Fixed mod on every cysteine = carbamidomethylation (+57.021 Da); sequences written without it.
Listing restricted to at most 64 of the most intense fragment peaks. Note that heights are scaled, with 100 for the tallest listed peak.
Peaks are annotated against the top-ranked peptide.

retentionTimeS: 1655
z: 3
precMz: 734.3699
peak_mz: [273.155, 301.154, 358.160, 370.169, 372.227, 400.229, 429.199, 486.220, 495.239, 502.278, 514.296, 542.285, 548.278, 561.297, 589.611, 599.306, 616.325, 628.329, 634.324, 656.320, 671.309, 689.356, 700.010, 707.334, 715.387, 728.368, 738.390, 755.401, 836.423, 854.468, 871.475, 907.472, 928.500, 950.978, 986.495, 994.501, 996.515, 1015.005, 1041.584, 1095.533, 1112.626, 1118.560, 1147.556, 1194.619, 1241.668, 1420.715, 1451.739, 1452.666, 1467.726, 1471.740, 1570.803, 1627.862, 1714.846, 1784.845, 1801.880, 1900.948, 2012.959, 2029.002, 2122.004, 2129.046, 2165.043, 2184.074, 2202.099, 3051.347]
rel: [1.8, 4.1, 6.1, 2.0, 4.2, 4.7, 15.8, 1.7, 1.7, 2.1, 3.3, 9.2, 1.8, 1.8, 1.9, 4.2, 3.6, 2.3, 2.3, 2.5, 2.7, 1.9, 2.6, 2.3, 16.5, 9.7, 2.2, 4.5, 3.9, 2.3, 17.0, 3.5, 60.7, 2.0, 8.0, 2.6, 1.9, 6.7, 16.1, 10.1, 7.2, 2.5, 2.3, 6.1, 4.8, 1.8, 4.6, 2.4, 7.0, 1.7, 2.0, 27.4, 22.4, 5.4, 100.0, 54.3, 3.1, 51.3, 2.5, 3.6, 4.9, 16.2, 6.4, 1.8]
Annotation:
* 561.297 = y5
* 689.356 = y6 +Q
* 836.423 = y7 +F
* 907.472 = y8 +A
* 994.501 = y9 +S
* 1095.533 = y10 +T
* 548.278 = y10++
* 1194.619 = y11 +V
* 1471.740 = y13 +NY
* 1570.803 = y14 +V
* 1714.846 = y16 +SG
* 1801.880 = y17 +S
* 1900.948 = y18 +V
* 950.978 = y18++
* 986.495 = y19++ +A
* 2029.002 = y20 +G
* 1015.005 = y20++
* 301.154 = b4
* 372.227 = y3-NH3
* 1784.845 = y17-NH3
* 273.155 = a4
* 728.368 = precursor-H2O+++
Best candidate: ATGAVSSGVNYVTSAFQGDNKK
Confidence: very high, 99%
PTMs: none
Chemical formula: C94H149N27O34
Calculated mass: 2200.0760 Da
Precursor error: +5.4 ppm
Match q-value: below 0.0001

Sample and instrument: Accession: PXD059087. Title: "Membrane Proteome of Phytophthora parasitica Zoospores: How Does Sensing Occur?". Sample from Phytophthora nicotianae. Peptides were produced with trypsin as the protease. Data acquired on timsTOF Pro.